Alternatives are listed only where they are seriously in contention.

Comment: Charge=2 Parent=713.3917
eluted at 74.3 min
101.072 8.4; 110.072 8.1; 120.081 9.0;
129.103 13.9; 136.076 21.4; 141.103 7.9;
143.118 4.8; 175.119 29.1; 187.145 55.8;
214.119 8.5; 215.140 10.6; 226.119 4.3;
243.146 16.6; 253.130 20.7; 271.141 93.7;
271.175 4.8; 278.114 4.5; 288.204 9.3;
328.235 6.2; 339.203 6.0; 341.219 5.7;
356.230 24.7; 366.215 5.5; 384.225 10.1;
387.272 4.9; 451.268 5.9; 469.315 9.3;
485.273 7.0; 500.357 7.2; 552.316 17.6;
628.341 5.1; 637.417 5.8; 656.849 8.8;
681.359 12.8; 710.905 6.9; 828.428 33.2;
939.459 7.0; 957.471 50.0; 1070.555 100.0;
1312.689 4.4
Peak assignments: 120.081 [F immonium], 136.076 [Y immonium], 175.119 [y1], 271.175 [y2-NH3], 288.204 [y2], 328.235 [a2], 339.203 [b2-NH3], 356.230 [b2], 451.268 [y3], 469.315 [b3], 485.273 [K[+114.0429]LE internal], 552.316 [y4], 656.849 [y9^2], 681.359 [y5], 828.428 [y6], 939.459 [y7-H2O], 957.471 [y7], 1070.555 [y8], 1312.689 [y9]
Plausible peptides:
* IK[+114.0429]LEFETYLR, probability 0.99
Modified residues: a diglycine remnant of ubiquitin on K2
Calculated mass: 1424.7664 Da
Precursor error: +1.7 ppm
Explained intensity: 54%
Backbone bonds with an ion: 9 of 9
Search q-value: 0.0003
From protein: DNA repair protein complementing XP-C cells (XPC, Q01831)
Protein positions: 182-191
Organism: Homo sapiens
Neutral mass: 1424.769 Da
Stretches of unproven order: none

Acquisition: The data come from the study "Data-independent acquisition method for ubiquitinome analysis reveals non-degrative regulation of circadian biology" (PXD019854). The biological source of the sample is Homo sapiens. The study develops a data-independent acquisition workflow for antibody-enriched diGly (ubiquitin remnant) peptides and applies it to TNF signaling and the circadian ubiquitinome in human cell lines. Sample conditions: strain: U2OS; material: cells; treatment: MG132 (proteasome inhibitor); dose: 10 µM; time: 4 h; medium: DMEM with 10% fetal bovine serum; extract: diGly (K-ε-GG) antibody enrichment; fraction: pool P2. Digestion was done with trypsin. How were the spectra acquired? On Q Exactive, using HCD.